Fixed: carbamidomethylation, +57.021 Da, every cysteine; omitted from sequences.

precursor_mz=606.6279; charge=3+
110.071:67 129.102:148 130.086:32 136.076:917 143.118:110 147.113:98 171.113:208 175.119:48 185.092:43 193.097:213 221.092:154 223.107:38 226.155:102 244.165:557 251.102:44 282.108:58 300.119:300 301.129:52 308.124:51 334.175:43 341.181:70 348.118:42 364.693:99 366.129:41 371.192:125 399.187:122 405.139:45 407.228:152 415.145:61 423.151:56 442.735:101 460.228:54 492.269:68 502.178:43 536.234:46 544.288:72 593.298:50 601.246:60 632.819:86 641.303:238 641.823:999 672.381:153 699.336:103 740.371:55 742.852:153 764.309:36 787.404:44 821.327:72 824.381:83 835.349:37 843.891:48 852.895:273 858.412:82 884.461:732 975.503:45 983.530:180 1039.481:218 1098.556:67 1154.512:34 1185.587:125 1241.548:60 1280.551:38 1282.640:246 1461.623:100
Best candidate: IGYSDPSDVPDKHYPK
Probability: 0.99
Modified residues: none | Theoretical neutral mass: 1816.8632 Da | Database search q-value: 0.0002 | Source protein: Titin (TTN, Q8WZ42) | Taxon: Homo sapiens | Observed mass: 1816.862 Da | Stretches of unproven order: none
Peak assignments: imm. H = 110.07 | y1-H2O = 129.10 | y1-NH3 = 130.09 | imm. Y = 136.08 | a2 = 143.12 | y1 = 147.11 | b2 = 171.11 | internal PS = 185.09 | internal GY-CO = 193.10 | internal GY = 221.09 | internal YS-CO = 223.11 | y2-H2O = 226.16 | y2 = 244.17 | internal YS = 251.10 | internal SDP-H2O = 282.11 | internal SDP = 300.12 | internal HY = 301.13 | internal GYS = 308.12 | b3 = 334.18 | internal PDK = 341.18 | internal YSD-H2O = 348.12 | internal YSD = 366.13 | internal PSDV = 399.19 | y3 = 407.23 | internal DPSD = 415.15 | internal GYSD = 423.15 | y7^2+ = 442.74 | y8^2+ = 492.27 | b5 = 536.23 | y4 = 544.29 | y10^2+ = 593.30 | y11-H2O^2+ = 632.82 | internal PDKHY = 641.30 | y11^2+ = 641.82 | y5 = 672.38 | y12^2+ = 699.34 | y13^2+ = 742.85 | y6 = 787.40 | y14^2+ = 824.38 | b8 = 835.35 | y15-H2O^2+ = 843.89 | y15^2+ = 852.90 | y7 = 884.46 | y8 = 983.53 | y9 = 1098.56 | y10 = 1185.59 | y11 = 1282.64

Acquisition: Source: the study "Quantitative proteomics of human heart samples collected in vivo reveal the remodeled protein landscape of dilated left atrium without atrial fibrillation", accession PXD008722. The origin of the sample is Homo sapiens. Conditions of this sample: material: right atrium biopsy; clinical group: mitral valve regurgitation; fraction: 1. For digestion, trypsin was used. MS instrument: Q Exactive | fragmentation: HCD.